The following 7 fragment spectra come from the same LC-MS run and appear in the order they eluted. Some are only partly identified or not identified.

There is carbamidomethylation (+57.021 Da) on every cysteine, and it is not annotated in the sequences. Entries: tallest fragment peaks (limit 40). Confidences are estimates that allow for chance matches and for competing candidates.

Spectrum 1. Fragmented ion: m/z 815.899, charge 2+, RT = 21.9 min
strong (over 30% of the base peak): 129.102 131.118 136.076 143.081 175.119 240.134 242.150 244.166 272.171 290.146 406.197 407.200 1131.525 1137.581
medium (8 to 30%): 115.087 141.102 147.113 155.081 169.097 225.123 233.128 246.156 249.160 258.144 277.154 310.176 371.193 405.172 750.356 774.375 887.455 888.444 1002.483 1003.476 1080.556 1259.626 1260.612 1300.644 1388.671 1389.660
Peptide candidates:
1. QEMLKEM[Oxidation]PLQDPR (possible)
2. LQEEGWLEGELNGR picked at isotope +1 (unlikely)
3. QEM[Oxidation]LKEMPLQDPR (unlikely)
Assigned peaks for the first candidate:
| m/z | ion |
|---|---|
| 175.119 | y1 |
| 272.171 | y2 |
| 1003.476 | b8 |

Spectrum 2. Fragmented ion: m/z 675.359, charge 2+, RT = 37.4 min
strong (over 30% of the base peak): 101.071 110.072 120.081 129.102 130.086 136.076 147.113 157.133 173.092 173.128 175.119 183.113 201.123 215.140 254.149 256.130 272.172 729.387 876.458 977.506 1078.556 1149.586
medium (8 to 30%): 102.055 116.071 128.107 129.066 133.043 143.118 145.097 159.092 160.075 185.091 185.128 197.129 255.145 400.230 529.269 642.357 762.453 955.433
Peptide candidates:
1. VTATTFSLEQPR (confident)
Theoretical neutral mass: 1348.6987 Da; Bond coverage: 9 of 11; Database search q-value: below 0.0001; Protein: Uroplakin-3b (UPK3B, Q9BT76)
Assigned peaks:
| m/z | ion |
|---|---|
| 175.119 | y1 |
| 272.172 | y2 |
| 400.230 | y3 |
| 529.269 | y4 |
| 642.357 | y5 |
| 729.387 | y6 |
| 876.458 | y7 |
| 977.506 | y8 |
| 1149.586 | y10 |
| 201.123 | b2 |
| 255.145 | y2-NH3 |
| 183.113 | b2-H2O |
| 254.149 | b3-H2O |
| 173.128 | a2 |
| 145.097 | int TA-CO |
| 173.092 | int TA |
| 101.071 | imm(Q) |
| 102.055 | imm(E) |
| 120.081 | imm(F) |

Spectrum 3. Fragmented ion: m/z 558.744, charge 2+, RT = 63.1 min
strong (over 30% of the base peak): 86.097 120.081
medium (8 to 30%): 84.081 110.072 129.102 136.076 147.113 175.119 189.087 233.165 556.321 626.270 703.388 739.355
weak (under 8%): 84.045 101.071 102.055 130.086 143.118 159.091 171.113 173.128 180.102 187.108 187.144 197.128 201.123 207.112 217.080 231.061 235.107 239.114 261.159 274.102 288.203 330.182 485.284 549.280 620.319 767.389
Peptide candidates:
1. DDFLGSFCR (confident)
Theoretical neutral mass: 1115.4706 Da; Bond coverage: 4 of 8; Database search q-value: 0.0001; Protein: Sphingomyelin phosphodiesterase 4 (SMPD4, Q9NXE4)
Assigned peaks:
| m/z | ion |
|---|---|
| 175.119 | y1 |
| 626.270 | y5 |
| 739.355 | y6 |
| 231.061 | b2 |
| 143.118 | int LG-CO |
| 171.113 | int LG |
| 207.112 | int SF-CO |
| 233.165 | int FL-CO |
| 235.107 | int SF |
| 261.159 | int FL |
| 86.097 | imm(L/I) |
| 120.081 | imm(F) |

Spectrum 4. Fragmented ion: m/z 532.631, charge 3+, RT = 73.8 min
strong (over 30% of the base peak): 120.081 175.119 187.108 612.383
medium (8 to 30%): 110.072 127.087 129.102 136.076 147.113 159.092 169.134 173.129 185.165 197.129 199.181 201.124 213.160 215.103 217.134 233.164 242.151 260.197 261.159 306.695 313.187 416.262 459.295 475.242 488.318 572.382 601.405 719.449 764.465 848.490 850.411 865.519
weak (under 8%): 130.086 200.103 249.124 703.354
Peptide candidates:
1. EQTADGVAVIPVLQR (possible)
Assigned peaks:
| m/z | ion |
|---|---|
| 175.119 | y1 |
| 416.262 | y3 |
| 612.383 | y5 |
| 306.695 | y5++ |

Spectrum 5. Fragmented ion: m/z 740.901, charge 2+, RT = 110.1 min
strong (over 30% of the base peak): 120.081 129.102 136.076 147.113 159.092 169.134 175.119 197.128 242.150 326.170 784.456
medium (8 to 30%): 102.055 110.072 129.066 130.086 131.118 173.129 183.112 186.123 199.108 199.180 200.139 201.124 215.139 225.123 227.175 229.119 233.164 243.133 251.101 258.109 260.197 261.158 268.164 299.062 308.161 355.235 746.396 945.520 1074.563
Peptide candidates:
1. [Gln->pyro-Glu]-QVPVESDLQEIIK (probable)
Theoretical neutral mass: 1479.7821 Da; Bond coverage: 5 of 12; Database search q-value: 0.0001
Assigned peaks:
| m/z | ion |
|---|---|
| 147.113 | y1 |
| 260.197 | y2 |
| 945.520 | y8 |
| 1074.563 | y9 |
| 308.161 | b3 |
| 129.102 | y1-H2O |
| 130.086 | y1-NH3 |
| 183.112 | a2 |
| 102.055 | imm(E) |

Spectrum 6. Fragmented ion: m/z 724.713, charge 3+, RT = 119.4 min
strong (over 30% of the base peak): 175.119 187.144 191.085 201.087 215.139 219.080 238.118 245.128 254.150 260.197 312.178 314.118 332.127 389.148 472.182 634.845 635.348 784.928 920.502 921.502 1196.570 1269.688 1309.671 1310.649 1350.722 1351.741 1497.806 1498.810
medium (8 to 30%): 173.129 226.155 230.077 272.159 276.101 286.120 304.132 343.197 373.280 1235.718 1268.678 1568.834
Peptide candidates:
1. GPLGDPGPRGPPGLPGTAMKGDK (possible)
Assigned peaks:
| m/z | ion |
|---|---|
| 1268.678 | b14 |
| 634.845 | b14++ |
| 635.348 | b14++ 13C |
| 1269.688 | b14 13C |

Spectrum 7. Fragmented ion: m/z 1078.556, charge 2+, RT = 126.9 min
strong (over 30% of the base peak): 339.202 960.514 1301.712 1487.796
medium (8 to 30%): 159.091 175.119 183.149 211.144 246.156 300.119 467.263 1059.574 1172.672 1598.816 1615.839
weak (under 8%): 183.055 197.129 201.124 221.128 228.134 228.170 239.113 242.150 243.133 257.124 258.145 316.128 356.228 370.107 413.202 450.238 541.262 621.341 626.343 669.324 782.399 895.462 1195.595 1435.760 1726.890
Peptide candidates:
1. SDPLQQWELVPIEVFEAR (confident)
Theoretical neutral mass: 2155.0950 Da; Bond coverage: 11 of 17; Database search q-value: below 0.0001; Protein: Myotubularin-related protein 5 (SBF1, O95248)
Assigned peaks:
| m/z | ion |
|---|---|
| 175.119 | y1 |
| 246.156 | y2 |
| 621.341 | y5 |
| 960.514 | y8 |
| 1059.574 | y9 |
| 1172.672 | y10 |
| 1301.712 | y11 |
| 1487.796 | y12 |
| 1615.839 | y13 |
| 300.119 | b3 |
| 413.202 | b4 |
| 541.262 | b5 |
| 669.324 | b6 |
| 1598.816 | y13-NH3 |
| 1726.890 | y14-NH3 |
| 183.149 | int PL-CO |
| 197.129 | int VP |
| 211.144 | int PL |
| 242.150 | int LQ |
| 243.133 | int EL |
| 257.124 | int QQ |
| 316.128 | int WE |
| 339.202 | int PLQ |
| 467.263 | int PLQQ |
| 159.091 | imm(W) |

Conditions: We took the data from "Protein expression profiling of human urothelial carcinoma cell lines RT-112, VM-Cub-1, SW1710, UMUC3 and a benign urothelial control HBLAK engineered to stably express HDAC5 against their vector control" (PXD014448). This sample is of Homo sapiens origin. Sample details: strain: RT-112; material: cultured cells; genotype: empty vector control; health: urothelial carcinoma; medium: DMEM GlutaMAX with 10% fetal calf serum. The proteins were cleaved with trypsin. Run on Q Exactive, fragmented with HCD.